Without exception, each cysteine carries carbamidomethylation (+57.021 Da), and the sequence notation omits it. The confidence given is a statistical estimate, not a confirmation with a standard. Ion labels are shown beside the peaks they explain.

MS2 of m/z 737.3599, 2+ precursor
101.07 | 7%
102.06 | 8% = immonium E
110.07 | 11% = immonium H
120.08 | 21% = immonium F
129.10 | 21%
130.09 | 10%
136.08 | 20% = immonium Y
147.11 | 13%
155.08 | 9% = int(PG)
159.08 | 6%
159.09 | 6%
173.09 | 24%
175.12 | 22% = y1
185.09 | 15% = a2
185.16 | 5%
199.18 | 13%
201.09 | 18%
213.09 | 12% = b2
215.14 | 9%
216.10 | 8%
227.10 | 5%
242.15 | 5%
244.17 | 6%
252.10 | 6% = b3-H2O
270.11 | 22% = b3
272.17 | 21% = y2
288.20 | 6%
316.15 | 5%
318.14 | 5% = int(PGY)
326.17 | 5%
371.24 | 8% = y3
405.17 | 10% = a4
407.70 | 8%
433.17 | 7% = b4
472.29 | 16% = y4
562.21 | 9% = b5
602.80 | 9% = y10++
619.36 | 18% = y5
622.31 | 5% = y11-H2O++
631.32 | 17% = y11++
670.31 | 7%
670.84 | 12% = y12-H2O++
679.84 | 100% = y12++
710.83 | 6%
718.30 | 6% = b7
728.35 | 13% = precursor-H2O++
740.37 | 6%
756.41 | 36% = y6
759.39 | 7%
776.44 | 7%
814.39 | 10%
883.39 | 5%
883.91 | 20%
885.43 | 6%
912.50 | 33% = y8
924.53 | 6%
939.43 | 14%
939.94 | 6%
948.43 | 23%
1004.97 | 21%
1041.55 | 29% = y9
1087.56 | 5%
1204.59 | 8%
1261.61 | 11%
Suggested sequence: DPGYEGVHFTVPR [99%]
Mods: none; Chemical formula: C67H96N18O20; Explained intensity: 59%; Species: Marchantia polymorpha; Neutral mass: 1472.705 Da; Order not shown by the fragments: G6-V7

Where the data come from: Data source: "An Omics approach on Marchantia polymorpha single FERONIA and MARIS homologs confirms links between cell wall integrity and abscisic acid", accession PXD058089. Source organism: Marchantia polymorpha. The proteins were cleaved with trypsin. Fragment spectra were generated by HCD and measured on Q Exactive Plus.